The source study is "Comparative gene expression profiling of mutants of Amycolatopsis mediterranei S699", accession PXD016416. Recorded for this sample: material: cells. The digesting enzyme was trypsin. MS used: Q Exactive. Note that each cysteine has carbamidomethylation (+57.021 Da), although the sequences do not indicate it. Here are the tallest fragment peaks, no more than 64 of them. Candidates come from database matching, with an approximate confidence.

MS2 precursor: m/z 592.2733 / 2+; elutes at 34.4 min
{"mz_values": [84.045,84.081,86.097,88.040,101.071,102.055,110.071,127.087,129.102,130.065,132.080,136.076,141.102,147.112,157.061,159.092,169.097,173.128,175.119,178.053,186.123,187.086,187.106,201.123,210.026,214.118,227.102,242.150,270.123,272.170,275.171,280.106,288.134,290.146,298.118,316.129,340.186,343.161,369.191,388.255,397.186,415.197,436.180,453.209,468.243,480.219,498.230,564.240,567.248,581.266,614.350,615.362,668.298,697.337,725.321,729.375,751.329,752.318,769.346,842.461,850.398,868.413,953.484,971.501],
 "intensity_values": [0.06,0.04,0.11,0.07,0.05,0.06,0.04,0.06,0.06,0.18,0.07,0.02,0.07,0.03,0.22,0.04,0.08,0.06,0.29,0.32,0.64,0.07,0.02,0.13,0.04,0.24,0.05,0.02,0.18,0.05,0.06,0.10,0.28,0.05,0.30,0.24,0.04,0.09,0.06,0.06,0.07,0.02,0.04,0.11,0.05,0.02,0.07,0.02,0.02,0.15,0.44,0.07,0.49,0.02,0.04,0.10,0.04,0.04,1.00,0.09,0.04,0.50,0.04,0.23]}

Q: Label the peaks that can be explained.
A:
m/z 84.045: imm. E-H2O
m/z 88.040: imm. D
m/z 101.071: imm. Q
m/z 102.055: a1+
m/z 136.076: imm. Y
m/z 159.092: imm. W
m/z 173.128: internal VT-CO
m/z 175.119: y1+
m/z 201.123: internal VT
m/z 288.134: a2+
m/z 290.146: y2+
m/z 298.118: b2-H2O+
m/z 316.129: b2+
m/z 397.186: b3-H2O+
m/z 415.197: b3+
m/z 436.180: y3-NH3+
m/z 453.209: y3+
m/z 498.230: b4-H2O+
m/z 564.240: y4-NH3+
m/z 581.266: y4+
m/z 668.298: y5+
m/z 751.329: y6-H2O+
m/z 752.318: y6-NH3+
m/z 769.346: y6+
m/z 850.398: y7-H2O+
m/z 868.413: y7+

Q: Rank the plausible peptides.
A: EWVTSQYDR
Estimated probability: 99%
Close rivals: -

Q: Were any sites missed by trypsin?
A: No.

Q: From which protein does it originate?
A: Phosphoribosylformylglycinamidine synthase subunit PurL (purL, A0A9R0UED3), residues 449 to 457.